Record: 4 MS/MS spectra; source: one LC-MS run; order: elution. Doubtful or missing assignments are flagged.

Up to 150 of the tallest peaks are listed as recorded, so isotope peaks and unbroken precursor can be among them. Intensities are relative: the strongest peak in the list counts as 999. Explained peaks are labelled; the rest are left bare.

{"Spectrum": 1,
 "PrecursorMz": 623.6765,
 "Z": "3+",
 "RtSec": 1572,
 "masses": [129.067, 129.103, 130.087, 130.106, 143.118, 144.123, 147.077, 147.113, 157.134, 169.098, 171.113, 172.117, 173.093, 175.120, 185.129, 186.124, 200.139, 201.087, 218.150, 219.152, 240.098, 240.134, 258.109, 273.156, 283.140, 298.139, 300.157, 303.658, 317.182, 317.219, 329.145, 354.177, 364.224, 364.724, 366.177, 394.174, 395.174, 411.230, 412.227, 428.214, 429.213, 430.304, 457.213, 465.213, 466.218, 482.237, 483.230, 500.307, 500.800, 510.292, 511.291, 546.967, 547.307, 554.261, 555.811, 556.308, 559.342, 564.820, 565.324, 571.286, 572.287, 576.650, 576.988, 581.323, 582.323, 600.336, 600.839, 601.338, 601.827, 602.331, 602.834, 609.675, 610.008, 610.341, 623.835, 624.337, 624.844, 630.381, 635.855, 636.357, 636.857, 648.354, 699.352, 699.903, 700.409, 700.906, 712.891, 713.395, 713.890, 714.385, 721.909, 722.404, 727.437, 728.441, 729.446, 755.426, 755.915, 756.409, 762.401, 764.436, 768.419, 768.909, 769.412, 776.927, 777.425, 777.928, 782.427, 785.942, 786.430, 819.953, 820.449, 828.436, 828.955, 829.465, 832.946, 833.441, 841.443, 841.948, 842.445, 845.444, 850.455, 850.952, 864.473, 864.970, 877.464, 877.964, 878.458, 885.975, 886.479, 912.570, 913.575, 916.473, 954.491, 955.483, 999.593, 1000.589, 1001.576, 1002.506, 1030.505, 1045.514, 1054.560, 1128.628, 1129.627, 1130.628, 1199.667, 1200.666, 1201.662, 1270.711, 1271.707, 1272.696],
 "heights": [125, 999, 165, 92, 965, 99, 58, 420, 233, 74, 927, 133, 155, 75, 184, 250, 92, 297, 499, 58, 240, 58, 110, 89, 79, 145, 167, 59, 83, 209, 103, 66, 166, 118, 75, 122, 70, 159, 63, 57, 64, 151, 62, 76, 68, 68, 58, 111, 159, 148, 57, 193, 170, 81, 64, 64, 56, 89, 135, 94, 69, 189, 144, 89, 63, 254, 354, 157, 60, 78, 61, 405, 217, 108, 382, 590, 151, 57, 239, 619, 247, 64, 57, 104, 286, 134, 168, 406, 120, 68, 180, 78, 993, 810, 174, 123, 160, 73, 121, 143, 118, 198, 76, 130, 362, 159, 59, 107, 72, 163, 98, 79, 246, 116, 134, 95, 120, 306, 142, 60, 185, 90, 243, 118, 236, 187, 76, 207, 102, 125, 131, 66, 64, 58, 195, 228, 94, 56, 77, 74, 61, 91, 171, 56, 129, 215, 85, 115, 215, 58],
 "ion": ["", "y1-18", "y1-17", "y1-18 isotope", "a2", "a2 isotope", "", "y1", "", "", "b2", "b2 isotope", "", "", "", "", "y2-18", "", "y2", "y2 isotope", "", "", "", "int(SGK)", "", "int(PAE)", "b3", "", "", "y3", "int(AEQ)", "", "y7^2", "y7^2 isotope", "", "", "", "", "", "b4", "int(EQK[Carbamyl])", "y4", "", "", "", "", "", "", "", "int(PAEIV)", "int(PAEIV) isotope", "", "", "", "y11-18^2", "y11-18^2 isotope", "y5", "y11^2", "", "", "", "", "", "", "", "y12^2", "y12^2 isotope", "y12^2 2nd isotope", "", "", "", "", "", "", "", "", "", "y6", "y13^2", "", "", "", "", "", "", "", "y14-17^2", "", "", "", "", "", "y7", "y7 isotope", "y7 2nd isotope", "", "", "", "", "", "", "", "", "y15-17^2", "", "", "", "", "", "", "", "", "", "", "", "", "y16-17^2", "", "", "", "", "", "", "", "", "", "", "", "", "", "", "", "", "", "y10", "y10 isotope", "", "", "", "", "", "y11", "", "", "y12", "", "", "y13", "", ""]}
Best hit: VAEQK[Carbamyl]AAESGKPAEIVAK
Probability: 90%
Modified residues: carbamylation on K5 | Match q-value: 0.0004

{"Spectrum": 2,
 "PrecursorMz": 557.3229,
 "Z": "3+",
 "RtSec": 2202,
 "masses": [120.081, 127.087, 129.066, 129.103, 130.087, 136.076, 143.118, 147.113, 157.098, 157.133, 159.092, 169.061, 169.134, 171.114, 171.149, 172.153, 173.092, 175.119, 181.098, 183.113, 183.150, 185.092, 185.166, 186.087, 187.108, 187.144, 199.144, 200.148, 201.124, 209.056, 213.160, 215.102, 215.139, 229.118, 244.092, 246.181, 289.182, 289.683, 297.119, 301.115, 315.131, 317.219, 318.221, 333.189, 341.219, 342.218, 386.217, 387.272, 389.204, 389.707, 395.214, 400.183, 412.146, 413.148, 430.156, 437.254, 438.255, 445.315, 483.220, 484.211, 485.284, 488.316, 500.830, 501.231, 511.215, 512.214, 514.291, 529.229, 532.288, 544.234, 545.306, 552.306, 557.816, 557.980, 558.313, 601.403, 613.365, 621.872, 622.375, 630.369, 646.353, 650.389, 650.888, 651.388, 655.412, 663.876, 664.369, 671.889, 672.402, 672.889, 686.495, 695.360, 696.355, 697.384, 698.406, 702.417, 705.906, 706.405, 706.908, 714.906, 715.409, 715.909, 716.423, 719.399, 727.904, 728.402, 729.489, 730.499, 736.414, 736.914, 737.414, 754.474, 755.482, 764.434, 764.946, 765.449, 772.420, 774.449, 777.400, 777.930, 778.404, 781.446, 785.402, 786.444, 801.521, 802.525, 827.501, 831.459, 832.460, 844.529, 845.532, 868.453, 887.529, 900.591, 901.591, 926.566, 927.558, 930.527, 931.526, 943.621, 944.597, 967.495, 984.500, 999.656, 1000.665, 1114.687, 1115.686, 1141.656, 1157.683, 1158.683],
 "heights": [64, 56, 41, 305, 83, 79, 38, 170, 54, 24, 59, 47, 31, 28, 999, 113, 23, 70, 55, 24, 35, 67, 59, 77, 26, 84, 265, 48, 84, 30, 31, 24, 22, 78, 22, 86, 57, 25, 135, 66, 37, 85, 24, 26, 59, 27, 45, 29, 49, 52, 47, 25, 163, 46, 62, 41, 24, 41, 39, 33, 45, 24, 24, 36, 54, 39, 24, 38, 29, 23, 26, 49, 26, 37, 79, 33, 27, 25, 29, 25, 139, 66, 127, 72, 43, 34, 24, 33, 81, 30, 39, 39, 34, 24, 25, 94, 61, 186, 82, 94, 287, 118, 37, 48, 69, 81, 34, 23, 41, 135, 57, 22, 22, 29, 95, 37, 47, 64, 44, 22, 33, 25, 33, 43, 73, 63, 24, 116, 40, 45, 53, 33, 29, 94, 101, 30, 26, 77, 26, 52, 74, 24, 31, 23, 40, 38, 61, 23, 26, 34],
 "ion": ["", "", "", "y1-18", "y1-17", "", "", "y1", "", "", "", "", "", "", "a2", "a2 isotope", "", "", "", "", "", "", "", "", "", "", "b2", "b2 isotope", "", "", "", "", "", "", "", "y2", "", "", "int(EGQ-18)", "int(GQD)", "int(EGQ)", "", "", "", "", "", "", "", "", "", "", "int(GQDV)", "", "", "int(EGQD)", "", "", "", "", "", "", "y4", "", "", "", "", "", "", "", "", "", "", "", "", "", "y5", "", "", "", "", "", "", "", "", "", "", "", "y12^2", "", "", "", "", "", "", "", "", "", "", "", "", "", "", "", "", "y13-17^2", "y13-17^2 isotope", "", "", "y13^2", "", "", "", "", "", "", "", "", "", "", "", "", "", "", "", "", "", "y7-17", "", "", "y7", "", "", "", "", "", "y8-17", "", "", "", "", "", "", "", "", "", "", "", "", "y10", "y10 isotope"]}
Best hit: VVEGQDVVDKIK[Carbamidomethyl]GVK
Probability: 65%
Next best: anything else, probability 35%

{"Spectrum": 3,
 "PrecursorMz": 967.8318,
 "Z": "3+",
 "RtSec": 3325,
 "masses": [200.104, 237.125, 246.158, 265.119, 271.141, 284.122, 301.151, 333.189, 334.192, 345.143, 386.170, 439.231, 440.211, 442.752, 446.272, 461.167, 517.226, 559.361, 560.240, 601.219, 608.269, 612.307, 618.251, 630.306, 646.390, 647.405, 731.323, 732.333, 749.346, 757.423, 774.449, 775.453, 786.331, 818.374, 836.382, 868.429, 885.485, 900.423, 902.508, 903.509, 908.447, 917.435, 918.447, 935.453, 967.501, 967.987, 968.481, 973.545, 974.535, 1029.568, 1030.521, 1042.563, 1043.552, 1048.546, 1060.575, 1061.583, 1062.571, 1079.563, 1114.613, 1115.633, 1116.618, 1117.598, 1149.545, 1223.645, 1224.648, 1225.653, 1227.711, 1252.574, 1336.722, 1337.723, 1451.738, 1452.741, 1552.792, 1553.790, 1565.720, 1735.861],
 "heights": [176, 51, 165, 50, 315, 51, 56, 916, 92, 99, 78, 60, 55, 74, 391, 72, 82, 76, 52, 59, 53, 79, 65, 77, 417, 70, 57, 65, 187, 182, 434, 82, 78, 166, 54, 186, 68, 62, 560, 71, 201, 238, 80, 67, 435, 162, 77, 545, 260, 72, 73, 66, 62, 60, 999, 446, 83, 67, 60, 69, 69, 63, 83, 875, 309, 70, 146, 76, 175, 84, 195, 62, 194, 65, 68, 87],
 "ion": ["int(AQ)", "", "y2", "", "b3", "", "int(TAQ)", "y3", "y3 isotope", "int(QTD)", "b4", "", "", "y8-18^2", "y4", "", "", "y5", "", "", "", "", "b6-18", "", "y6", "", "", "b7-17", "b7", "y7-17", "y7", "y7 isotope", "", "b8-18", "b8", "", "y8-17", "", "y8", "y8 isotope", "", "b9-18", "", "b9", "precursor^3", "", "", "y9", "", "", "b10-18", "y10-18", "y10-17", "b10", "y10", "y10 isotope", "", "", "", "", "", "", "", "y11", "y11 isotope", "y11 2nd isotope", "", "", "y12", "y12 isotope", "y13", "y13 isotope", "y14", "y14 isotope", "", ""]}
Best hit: NGVDSYLSVLTAQTDLYSAQQSLISAR with an M+1 precursor
Probability: 98%
Modified residues: none | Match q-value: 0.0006

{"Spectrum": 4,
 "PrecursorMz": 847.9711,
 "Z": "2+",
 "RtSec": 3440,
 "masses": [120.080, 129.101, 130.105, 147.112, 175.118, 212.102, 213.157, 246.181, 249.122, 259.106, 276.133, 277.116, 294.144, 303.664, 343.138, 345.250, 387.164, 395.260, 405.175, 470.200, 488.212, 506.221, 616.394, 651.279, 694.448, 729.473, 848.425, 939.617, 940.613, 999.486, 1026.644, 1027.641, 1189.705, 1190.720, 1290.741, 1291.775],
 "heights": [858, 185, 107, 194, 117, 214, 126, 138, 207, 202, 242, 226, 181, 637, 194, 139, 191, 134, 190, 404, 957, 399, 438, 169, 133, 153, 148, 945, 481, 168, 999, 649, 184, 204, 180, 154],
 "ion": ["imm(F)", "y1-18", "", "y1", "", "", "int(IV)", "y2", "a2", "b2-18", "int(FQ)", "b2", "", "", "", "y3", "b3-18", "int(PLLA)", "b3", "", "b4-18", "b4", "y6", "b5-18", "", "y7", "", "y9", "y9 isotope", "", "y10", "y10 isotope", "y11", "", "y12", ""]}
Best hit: [Formyl]-TFQTYSPLLASIVVK
Probability: 75%
Next best: T[Formyl]FQTYSPLLASIVVK, probability 15%

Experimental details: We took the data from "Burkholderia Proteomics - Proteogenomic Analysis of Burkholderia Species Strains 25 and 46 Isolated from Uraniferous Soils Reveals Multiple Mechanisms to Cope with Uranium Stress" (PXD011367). The analysed material came from Burkholderia sp. H5.7(2011). Cell pellets lysed in SDS buffer with freeze-thaw and bead beating; SDS-PAGE lanes cut into four sections, in-gel trypsin digestion; nanoLC C18 60 min gradient, Q Exactive HF data-dependent MS/MS; three technical replicates. Experimental condition: strain: SRS-46; genome: SAMN08567954; material: cells; treatment: untreated (no uranium); dose: 0 µM uranium; time: 1 day; medium: 4 M medium with 0.04% yeast extract. Digestion was done with trypsin.